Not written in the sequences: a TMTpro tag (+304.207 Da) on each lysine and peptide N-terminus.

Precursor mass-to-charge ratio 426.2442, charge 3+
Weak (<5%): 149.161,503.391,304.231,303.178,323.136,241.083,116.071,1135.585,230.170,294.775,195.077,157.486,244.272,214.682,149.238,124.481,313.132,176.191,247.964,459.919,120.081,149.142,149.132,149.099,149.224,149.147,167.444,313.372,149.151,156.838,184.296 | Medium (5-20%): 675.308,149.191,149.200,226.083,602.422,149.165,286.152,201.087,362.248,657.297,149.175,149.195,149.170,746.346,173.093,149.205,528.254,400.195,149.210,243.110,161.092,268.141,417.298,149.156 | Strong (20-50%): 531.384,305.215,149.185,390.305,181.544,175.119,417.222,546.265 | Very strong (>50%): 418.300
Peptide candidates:
#1 LLAEENQR (confidence 99%)
Elemental formula: C48[13C]7H94N14[15N]2O18 | Cleavages seen: 7 of 7 | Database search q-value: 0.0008 | Protein match: Plectin (Plec, Q9QXS1) | Protein's organism: Mus musculus
Annotation: 173.093 (int AE-28), 175.119 (y1), 201.087 (int AE), 243.110 (int NQ), 286.152 (y2-17), 303.178 (y2), 305.215 (intact tag), 390.305 (a1), 400.195 (y3-17), 417.222 (y3), 418.300 (b1), 503.391 (a2), 528.254 (y4-18), 531.384 (b2), 546.265 (y4), 602.422 (b3), 657.297 (y5-18), 675.308 (y5), 746.346 (y6)

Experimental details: The biological source of the sample is Mus musculus. The peptides come from proteins digested with trypsin. Run on Orbitrap Fusion.